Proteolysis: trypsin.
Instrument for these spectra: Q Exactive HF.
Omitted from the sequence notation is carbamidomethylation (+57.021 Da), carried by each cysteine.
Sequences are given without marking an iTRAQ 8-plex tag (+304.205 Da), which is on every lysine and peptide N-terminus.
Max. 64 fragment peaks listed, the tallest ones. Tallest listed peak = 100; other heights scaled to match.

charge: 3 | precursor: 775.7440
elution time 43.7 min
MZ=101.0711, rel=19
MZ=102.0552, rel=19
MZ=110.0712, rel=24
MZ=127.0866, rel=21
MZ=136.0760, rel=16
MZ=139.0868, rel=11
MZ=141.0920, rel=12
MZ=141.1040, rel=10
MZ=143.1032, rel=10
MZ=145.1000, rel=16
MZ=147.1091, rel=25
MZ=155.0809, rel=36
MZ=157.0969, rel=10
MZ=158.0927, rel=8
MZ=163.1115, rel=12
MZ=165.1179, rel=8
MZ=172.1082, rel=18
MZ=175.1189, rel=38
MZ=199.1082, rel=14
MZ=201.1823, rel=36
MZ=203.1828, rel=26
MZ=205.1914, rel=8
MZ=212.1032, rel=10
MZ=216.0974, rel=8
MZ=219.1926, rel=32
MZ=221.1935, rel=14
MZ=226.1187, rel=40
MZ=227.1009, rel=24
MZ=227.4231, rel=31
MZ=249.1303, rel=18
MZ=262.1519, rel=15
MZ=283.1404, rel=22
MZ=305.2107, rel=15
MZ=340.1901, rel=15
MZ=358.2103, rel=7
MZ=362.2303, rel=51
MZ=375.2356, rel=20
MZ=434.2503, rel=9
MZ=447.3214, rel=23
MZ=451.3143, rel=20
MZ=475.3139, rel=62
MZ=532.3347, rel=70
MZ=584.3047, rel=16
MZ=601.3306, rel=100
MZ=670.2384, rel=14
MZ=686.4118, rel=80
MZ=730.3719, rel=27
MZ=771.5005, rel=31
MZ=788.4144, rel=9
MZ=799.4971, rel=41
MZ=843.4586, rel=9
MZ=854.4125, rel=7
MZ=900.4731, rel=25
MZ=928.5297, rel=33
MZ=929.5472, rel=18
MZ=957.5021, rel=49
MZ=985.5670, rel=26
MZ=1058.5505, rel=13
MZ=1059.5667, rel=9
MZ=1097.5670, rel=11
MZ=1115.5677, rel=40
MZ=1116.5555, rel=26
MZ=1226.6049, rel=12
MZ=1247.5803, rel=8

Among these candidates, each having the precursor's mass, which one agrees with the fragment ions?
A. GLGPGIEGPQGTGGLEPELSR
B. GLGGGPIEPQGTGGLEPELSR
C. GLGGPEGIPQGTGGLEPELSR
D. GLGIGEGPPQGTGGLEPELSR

It's A: GLGPGIEGPQGTGGLEPELSR.

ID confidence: 99%
Ions assigned: 175.1189 -> y1, 262.1519 -> y2, 375.2356 -> y3, 601.3306 -> y5, 730.3719 -> y6, 843.4586 -> y7, 900.4731 -> y8, 957.5021 -> y9, 1058.5505 -> y10, 1115.5677 -> y11, 362.2303 -> b1, 475.3139 -> b2, 532.3347 -> b3, 686.4118 -> b5, 799.4971 -> b6, 928.5297 -> b7, 985.5670 -> b8, 158.0927 -> y1-NH3, 358.2103 -> y3-NH3, 584.3047 -> y5-NH3, 1097.5670 -> y11-H2O, 1226.6049 -> y12-NH3, 447.3214 -> a2, 771.5005 -> a6, 127.0866 -> int. GP-CO, 155.0809 -> int. GP, 199.1082 -> int. EP-CO, 212.1032 -> int. GPG, 216.0974 -> int. GTG, 226.1187 -> int. PQ, 227.1009 -> int. EP, 283.1404 -> int. GPQ, 101.0711 -> immonium Q, 102.0552 -> immonium E, 305.2107 -> intact tag